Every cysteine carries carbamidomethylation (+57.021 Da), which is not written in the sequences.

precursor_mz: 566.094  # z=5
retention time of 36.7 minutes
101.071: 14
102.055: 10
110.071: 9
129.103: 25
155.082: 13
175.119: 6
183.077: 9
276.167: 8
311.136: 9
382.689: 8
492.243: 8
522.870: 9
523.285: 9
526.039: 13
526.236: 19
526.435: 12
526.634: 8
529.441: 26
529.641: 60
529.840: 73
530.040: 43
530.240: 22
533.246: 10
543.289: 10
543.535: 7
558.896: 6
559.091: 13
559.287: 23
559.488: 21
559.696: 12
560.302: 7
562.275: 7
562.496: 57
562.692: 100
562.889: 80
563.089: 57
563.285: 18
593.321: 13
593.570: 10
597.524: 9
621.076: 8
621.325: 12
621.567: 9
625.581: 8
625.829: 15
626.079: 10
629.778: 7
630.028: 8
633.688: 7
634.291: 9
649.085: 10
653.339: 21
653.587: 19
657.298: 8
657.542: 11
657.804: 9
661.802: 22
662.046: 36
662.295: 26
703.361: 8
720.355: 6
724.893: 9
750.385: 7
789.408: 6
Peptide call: QAQETVHQAQKETATKAQKDISETR (strong, 90%)
Modifications: none; Formula: C116H196N38O44; Matched intensity: 35%
Annotation: 101.071 [a1+], 102.055 [imm. E], 110.071 [imm. H], 175.119 [y1+], 183.077 [b2-NH3+], 276.167 [y2+], 311.136 [b3-NH3+], 492.243 [y4+], 562.496 [precursor-H2O^5], 562.692 [precursor-NH3^5], 562.889 [precursor-NH3^5 isotope], 563.089 [precursor-NH3^5 2nd isotope], 563.285 [precursor-NH3^5 3rd isotope], 720.355 [y6+], 724.893 [y13++], 789.408 [y14++]

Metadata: Conditions of this sample: material: tempeh; extract: SDS lysate, S-Trap tryptic peptides. The digest was prepared with trypsin. Spectra were acquired by HCD fragmentation; the instrument was Orbitrap Exploris 480.